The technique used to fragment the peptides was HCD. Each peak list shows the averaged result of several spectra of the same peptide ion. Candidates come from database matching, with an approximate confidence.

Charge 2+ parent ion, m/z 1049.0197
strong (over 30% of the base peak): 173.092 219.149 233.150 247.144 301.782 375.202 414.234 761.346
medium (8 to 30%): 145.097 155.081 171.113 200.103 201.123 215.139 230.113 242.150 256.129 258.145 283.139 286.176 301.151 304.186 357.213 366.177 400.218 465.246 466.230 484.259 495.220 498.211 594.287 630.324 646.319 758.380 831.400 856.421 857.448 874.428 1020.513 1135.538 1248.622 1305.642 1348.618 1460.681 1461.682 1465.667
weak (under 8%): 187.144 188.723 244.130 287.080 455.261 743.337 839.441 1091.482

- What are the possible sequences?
  FVQPGTQVYDLGC[+57.0215]SLGAATL
Confidence: 99%

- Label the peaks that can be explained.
  int AT-28 at 145.097, int PG at 155.081, int LG at 171.113, int AT at 173.092, int GAA at 200.103, int SL at 201.123, y2-18 at 215.139, a2 at 219.149, int TQ at 230.113, y2 at 233.150, int LGA at 242.150, int AAT at 244.130, b2 at 247.144, int PGT at 256.129, int SLG at 258.145, int QPG at 283.139, y3-18 at 286.176, int GAAT at 301.151, y3 at 304.186, y4-18 at 357.213, b3 at 375.202, y5-18 at 414.234, b6 at 630.324, int PGTQVY at 646.319, b7 at 758.380, y9-18 at 831.400, b8-18 at 839.441, b8 at 857.448, b9 at 1020.513, b10 at 1135.538, b11 at 1248.622, b12 at 1305.642, b13 at 1465.667

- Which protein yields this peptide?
  Carboxy-S-adenosyl-L-methionine synthase (cmoA, P76290), residues 53 to 72.

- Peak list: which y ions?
  y2 and y3.

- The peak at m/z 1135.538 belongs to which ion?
  The ion b10 accounts for m/z 1135.538: the first 10 residues (FVQPGTQVYD), charge 1+.

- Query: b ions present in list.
  b2, b3, b6, b7, b8, b9, b10, b11, b12 and b13.